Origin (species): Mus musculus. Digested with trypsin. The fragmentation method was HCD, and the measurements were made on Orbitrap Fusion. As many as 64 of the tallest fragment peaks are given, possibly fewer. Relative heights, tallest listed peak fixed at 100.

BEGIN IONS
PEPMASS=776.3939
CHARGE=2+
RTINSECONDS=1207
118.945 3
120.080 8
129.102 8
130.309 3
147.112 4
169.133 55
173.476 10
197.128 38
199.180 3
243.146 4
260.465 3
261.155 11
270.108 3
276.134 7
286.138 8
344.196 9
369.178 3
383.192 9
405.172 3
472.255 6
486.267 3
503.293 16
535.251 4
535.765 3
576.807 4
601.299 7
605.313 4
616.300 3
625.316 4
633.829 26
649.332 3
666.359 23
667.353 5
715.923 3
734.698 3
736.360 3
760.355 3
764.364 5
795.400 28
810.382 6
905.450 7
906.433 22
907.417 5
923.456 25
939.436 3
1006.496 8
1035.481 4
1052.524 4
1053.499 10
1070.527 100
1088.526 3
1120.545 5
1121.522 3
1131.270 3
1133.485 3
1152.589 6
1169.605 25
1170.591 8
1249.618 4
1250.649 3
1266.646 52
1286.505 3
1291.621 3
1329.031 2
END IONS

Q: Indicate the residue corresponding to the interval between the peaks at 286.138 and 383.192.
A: Observed difference: 97.054. Matching residue: proline (P). Residue mass: 97.053.

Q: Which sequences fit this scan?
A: GDIPVFQEYK[GG]NK
Est. probability: 0.99

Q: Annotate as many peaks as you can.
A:
1070.53  y_7
169.13  internal PV-28
1266.65  y_9
197.13  internal PV
795.40  y_5
633.83  y_9^2+
1169.61  y_8
923.46  y_6
666.36  y_4
906.43  y_6-17
503.29  y_3
261.16  y_2
1053.50  y_7-17
383.19  b_4
344.20  internal PVF
286.14  b_3
120.08  immonium F
129.10  y_1-18
601.30  internal PVFQE
905.45  y_6-18
276.13  internal FQ
472.26  internal PVFQ
764.36  internal PVFQEY
535.25  internal EYK[GG]
1052.52  y_7-18
625.32  y_9-17^2+
147.11  y_1
1249.62  y_9-17
243.15  y_2-18
486.27  y_3-17
535.77  y_7^2+
649.33  y_4-17
1291.62  b_10

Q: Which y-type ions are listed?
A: y1, y2, y3, y4, y5, y6, y7, y8 and y9.